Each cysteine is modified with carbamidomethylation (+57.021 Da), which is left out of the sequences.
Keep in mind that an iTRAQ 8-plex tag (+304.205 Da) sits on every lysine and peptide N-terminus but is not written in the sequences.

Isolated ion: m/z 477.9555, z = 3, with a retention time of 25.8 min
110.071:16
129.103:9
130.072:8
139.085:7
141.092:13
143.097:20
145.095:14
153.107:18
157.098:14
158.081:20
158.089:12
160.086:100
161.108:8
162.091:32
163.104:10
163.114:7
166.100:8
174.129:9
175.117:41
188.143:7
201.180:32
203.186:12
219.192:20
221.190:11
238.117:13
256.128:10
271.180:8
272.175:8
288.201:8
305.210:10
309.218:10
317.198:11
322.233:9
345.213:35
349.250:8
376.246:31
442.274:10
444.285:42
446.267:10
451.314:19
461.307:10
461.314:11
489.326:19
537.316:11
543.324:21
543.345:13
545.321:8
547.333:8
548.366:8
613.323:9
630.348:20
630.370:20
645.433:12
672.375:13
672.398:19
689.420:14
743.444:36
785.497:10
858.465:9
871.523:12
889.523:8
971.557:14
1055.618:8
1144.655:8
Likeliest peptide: RIDISPSALR
Confidence: 0.99
Chemical formula: C55[13C]7H110N19[15N]O18 | Precursor mass error: -4.6 ppm | Matched intensity: 35% | Cleavages seen: 9 of 9 | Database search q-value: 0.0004 | Protein match: Bcl-2-associated transcription factor 1 (Bclaf1, Q8K019) | Protein positions: 652-661 | Protein's organism: Mus musculus | Order taken from the database: none
Peak annotations:
158.09 → y1-NH3
175.12 → y1
238.12 → internal-PSA-H2O
256.13 → internal-PSA
271.18 → y2-NH3
288.20 → y2
305.21 → whole tag
345.21 → b3++
446.27 → y4
461.31 → b1
537.32 → b7++
543.32 → y5
613.32 → y6-NH3
630.35 → y6
672.40 → b3-NH3
689.42 → b3
743.44 → y7
785.50 → b4-NH3
858.47 → y8
871.52 → b5-H2O
889.52 → b5
971.56 → y9
1055.62 → b7-H2O
1144.66 → b8

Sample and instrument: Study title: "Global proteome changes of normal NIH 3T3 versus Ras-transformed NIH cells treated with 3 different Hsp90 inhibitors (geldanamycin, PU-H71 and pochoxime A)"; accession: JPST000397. This one is from Mus musculus. Sample details: material: cultured fibroblast cells; time: 24 h treatment; medium: DMEM with 10% fetal bovine serum; mixed in run: normal NIH-3T3 and Ras-transformed NIH-3T3 cells treated with vehicle (DMSO), geldanamycin, PU-H71 or pochoxime A. Digestion: trypsin. The experiment used TripleTOF 5600 as its mass spectrometer.